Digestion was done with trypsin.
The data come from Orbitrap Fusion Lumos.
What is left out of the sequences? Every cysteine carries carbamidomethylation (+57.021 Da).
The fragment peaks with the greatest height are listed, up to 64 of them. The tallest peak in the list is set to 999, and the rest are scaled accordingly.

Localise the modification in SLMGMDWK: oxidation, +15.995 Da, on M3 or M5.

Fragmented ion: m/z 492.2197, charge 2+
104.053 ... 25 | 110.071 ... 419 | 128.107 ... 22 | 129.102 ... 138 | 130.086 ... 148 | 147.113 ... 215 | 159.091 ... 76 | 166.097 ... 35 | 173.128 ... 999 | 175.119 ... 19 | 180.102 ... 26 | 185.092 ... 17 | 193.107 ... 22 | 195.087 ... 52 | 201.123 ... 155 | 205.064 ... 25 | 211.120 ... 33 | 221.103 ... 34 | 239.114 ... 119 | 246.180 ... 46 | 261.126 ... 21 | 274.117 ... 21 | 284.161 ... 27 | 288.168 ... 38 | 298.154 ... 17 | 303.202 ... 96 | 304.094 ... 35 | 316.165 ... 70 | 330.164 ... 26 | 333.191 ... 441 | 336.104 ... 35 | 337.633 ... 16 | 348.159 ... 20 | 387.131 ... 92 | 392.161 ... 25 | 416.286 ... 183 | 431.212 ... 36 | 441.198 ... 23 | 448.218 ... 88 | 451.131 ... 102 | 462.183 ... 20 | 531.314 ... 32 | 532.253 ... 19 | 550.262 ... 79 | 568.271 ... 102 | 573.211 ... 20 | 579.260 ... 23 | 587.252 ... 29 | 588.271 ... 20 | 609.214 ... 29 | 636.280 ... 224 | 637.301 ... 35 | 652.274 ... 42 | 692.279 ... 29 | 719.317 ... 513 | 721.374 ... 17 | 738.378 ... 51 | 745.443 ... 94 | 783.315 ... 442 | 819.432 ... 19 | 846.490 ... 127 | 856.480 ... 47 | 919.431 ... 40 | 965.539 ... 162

With the modification at M3, the peptide reads SLM(+15.99)GMDWK. The ion evidence from b3 at 348.159, y4 at 579.260 and y5 at 636.280 matches a modified M3 and not a modification on M5.

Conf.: 0.99
Marked peaks:
Imm-M: 104.053
y1-H2O: 129.102
y1-NH3: 130.086
y1: 147.113
Imm-W: 159.091
a2: 173.128
b2: 201.123
M(+15.99)G internal: 205.064
LM(+15.99) internal: 261.126
b3-CH4SO: 284.161
GMD internal: 304.094
y2-NH3: 316.165
y2: 333.191
M(+15.99)GM internal: 336.104
b3: 348.159
y6++: 392.161
y3: 448.218
M(+15.99)GMD internal: 451.131
y4: 579.260
b6-CH4SO: 587.252
y5: 636.280
y6-CH4SO: 719.317
y6: 783.315